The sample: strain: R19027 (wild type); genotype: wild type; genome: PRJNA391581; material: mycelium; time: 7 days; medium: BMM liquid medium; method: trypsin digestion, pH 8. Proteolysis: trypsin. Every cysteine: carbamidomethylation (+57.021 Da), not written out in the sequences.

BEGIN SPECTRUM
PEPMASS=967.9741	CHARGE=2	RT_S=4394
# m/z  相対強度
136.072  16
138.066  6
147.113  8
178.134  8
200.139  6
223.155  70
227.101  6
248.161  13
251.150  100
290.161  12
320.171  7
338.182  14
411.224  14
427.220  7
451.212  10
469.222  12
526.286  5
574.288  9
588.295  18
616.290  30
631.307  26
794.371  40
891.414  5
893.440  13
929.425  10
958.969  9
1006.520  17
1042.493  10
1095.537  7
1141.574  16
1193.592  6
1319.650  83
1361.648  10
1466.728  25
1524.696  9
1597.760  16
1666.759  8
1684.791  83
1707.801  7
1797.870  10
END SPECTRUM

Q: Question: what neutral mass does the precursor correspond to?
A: 1933.934 Da = 2 × (m/z − 1.00728).

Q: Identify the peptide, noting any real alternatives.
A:
- HLSMFPTDLVYGYYTK | firm

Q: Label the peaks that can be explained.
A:
| m/z | ion |
|---|---|
| 251.150 | b2 |
| 1319.650 | y11 |
| 1684.791 | y14 |
| 223.155 | a2 |
| 794.371 | y6 |
| 616.290 | b5 |
| 631.307 | y5 |
| 1466.728 | y12 |
| 588.295 | a5 |
| 1006.520 | y8 |
| 1597.760 | y13 |
| 1141.574 | b10 |
| 338.182 | b3 |
| 411.224 | y3 |
| 248.161 | y2 |
| 893.440 | y7 |
| 469.222 | b4 |
| 451.212 | b4-H2O |
| 1361.648 | b12 |
| 929.425 | b8 |
| 1042.493 | b9 |
| 1797.870 | y15 |
| 574.288 | y4 |
| 958.969 | p-H2O++ |
| 147.113 | y1 |
| 320.171 | b3-H2O |
| 427.220 | int(PTDL) |
| 526.286 | int(PTDLV) |

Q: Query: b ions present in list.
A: b2, b3, b4, b5, b8, b9, b10 and b12.

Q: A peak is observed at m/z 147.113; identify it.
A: Identity of m/z 147.113: y1 - the last residue (K), charge 1+.

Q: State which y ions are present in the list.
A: y1, y2, y3, y4, y5, y6, y7, y8, y11, y12, y13, y14 and y15.